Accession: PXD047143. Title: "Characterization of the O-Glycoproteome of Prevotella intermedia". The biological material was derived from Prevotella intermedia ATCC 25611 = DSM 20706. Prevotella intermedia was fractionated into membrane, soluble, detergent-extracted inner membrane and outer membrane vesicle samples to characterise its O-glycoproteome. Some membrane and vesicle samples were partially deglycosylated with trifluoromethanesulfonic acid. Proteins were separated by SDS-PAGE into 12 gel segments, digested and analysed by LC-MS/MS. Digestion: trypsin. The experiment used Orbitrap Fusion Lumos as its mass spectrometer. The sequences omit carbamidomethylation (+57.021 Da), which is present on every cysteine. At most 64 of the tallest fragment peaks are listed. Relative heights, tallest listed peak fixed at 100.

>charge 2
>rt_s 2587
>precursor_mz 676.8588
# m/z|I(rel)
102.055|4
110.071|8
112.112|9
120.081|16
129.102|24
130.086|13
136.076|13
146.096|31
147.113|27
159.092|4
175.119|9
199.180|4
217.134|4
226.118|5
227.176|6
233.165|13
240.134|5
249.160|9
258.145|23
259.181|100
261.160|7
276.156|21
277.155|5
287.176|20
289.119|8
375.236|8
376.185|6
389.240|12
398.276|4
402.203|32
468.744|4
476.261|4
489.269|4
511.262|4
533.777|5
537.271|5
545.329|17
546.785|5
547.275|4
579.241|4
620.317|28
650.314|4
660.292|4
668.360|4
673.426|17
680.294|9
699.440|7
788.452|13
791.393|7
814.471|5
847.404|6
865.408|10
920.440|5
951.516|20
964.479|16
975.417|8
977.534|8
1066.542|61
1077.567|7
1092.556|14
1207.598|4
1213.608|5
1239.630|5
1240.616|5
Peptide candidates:
#1 [Delta:H(2)C(2)]-LFDYDKGVIEK, doubtful
Precursor neutral mass: 1351.703 Da
Annotation: a2 at 259.181, y9 at 1066.542, b3 at 402.203, y1 at 147.113, y1-H2O at 129.102, y2-H2O at 258.145, y2 at 276.156, b2 at 287.176, y8 at 951.516, y5 at 545.329, y6 at 673.426, imm(F) at 120.081, b8 at 964.479, y7 at 788.452, imm(Y) at 136.076, y1-NH3 at 130.086, y3 at 389.240, b7 at 865.408, a1 at 112.112, b5 at 680.294, b9 at 1077.567, b7-H2O at 847.404, y9^2+ at 533.777, y10 at 1213.608, imm(E) at 102.055, int(KGVI) at 398.276, y8^2+ at 476.261